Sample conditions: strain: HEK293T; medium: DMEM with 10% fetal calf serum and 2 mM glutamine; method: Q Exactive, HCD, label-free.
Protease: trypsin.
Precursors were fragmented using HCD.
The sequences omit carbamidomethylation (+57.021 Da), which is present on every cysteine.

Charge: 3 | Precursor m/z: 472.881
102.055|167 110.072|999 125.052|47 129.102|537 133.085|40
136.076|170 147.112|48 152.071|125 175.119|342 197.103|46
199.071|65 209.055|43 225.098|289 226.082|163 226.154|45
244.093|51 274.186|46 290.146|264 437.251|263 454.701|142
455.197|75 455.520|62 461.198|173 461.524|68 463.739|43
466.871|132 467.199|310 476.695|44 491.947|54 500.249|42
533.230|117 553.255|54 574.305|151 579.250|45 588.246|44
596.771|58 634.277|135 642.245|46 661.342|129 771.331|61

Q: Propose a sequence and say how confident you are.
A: HSSSENNSHYVR
Est. probability: 99%

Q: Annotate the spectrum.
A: 175.119: y1, 274.186: y2, 437.251: y3, 574.305: y4, 661.342: y5, 553.255: y9 2+, 596.771: y10 2+, 225.098: b2, 642.245: b6, 197.103: a2, 467.199: precursor-NH3 3+, 226.082: int(EN-H2O), 244.093: int(EN), 102.055: Imm-E, 110.072: Imm-H, 136.076: Imm-Y

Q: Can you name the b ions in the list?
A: b2 and b6.

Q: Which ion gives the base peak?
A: Assignment for m/z 110.072: Imm-H, i.e. the immonium ion of histidine.

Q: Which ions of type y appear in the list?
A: y1, y2, y3, y4, y5, y9 and y10.

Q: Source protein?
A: 1-phosphatidylinositol 4,5-bisphosphate phosphodiesterase eta-1 (PLCH1, Q4KWH8), residues 898 to 909.